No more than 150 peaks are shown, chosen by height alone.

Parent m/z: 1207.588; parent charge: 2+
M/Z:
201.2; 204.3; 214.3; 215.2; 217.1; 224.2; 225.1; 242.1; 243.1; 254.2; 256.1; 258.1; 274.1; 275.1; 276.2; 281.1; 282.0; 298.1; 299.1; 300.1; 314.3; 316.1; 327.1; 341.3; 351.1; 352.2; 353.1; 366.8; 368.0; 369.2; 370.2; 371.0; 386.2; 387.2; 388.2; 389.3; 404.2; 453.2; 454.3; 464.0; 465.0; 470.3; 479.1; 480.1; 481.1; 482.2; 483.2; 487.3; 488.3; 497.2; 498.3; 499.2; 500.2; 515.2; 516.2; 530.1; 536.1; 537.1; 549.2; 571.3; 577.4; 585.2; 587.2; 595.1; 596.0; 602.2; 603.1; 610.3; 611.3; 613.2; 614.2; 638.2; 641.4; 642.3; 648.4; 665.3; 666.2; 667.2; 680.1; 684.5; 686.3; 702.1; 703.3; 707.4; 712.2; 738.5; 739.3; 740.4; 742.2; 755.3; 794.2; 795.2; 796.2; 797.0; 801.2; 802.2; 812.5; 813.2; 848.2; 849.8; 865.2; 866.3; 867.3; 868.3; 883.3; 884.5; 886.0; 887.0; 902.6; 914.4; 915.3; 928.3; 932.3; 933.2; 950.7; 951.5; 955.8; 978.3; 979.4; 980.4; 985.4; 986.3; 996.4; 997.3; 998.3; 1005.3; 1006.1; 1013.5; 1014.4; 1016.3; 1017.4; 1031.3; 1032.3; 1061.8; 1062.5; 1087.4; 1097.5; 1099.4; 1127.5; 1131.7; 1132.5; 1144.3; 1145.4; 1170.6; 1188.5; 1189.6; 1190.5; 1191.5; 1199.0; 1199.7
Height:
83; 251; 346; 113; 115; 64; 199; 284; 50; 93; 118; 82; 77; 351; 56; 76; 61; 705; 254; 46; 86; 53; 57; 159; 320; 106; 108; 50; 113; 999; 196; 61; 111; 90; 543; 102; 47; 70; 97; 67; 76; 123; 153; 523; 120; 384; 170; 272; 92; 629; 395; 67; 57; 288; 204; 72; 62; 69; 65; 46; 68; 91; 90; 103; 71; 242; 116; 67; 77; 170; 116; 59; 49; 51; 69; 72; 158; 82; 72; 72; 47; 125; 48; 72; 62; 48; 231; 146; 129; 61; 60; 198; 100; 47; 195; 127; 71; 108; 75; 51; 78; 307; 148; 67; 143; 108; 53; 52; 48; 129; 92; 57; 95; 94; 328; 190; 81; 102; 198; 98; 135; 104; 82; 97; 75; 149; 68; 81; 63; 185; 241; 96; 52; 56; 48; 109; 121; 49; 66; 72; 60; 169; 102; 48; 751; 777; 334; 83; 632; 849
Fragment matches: 275.1 (y3); 388.2 (y4); 487.3 (y5); 602.2 (y6); 739.3 (y7); 1188.5 (y11); 950.7 (y18++); 242.1 (b2); 299.1 (b3); 386.2 (b4); 515.2 (b5); 812.5 (b8); 883.3 (b9); 996.4 (b10); 1127.5 (b11); 470.3 (y5-NH3); 1170.6 (y11-H2O); 225.1 (b2-NH3); 281.1 (b3-H2O); 369.2 (b4-NH3); 497.2 (b5-H2O); 665.3 (b7-H2O); 666.2 (b7-NH3); 795.2 (b8-NH3); 979.4 (b10-NH3); 214.3 (a2); 866.3 (b9-NH3 or y16++); 1199.0 (p-H2O++); 389.3 (y4 isotope); 488.3 (y5 isotope); 603.1 (y6 isotope); 667.2 (b7-NH3 isotope); 796.2 (b8-NH3 isotope); 980.4 (b10-NH3 isotope)
ID: QLGSEPAEAIMVGDNYHDVLAGK [99%]
Mods: none
Calculated mass: 2413.1584 Da
Bond coverage: 14 of 22
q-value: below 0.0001
Organism: Bacillus subtilis
Precursor neutral mass: 2413.161 Da
Order not shown by the fragments: Q1-L2, P6-E8, G13-Y16, A21-K23

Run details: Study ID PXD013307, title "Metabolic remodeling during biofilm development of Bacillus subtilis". Sample organism: Bacillus subtilis subsp. subtilis NCIB 3610 = ATCC 6051 = DSM 10. Conditions of this sample: strain: NCIB 3610; material: pellicle biofilm cells; time: 28 h. Enzymatic digestion was performed using trypsin. The method of fragmentation was HCD. Fragment m/z values are accurate only to about 0.5.